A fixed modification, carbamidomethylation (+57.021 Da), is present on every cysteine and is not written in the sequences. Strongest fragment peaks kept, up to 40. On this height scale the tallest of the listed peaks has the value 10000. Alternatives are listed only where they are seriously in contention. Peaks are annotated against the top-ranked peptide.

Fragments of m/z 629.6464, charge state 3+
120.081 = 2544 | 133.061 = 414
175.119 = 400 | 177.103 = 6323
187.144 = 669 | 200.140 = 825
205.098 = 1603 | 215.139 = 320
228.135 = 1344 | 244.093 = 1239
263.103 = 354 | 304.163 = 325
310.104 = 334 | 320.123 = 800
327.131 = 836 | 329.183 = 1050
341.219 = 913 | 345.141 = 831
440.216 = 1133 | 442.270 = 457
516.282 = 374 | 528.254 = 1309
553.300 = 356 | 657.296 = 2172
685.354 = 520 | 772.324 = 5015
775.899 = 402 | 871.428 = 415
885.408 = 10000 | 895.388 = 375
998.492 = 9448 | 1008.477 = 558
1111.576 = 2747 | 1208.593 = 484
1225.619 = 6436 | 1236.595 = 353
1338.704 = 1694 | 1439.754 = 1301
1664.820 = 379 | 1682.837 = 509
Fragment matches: y7+ at 885.408, y8+ at 998.492, y10+ at 1225.619, a2+ at 177.103, y6+ at 772.324, y9+ at 1111.576, imm(F) at 120.081, y5+ at 657.296, y11+ at 1338.704, b2+ at 205.098, internal IN at 228.135, y4+ at 528.254, y12+ at 1439.754, internal DQ at 244.093, internal TIN at 329.183, internal INI at 341.219, internal DQT-H2O at 327.131, internal DQT at 345.141, internal IN-CO at 200.140, b3+ at 320.123, internal TI-CO at 187.144, y14+ at 1682.837, y10-NH3+ at 1208.593, internal TINI at 442.270, b8-H2O+ at 871.428, y13-NH3++ at 775.899, y1+ at 175.119, y14-H2O+ at 1664.820, internal FD at 263.103, y2+ at 304.163, internal TI at 215.139
Rank 1: GFDQTINIILDESHER (almost certain)
Modified residues: none; Formula: C81H127N23O29; Mass error: +0.2 ppm; Explained intensity: 93%; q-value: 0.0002; Neutral mass: 1885.917 Da

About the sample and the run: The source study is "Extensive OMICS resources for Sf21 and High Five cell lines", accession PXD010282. The study's record names Spodoptera frugiperda and Trichoplusia ni. Sample details: strain: High Five; material: cells; extract: tryptic peptides, high pH reversed-phase prefractionated; method: MaxQuant Andromeda peak list, HCD FTMS. Protein digestion was performed with trypsin. Fragment m/z values are singly charged equivalents where a charge could be assigned, and as recorded otherwise.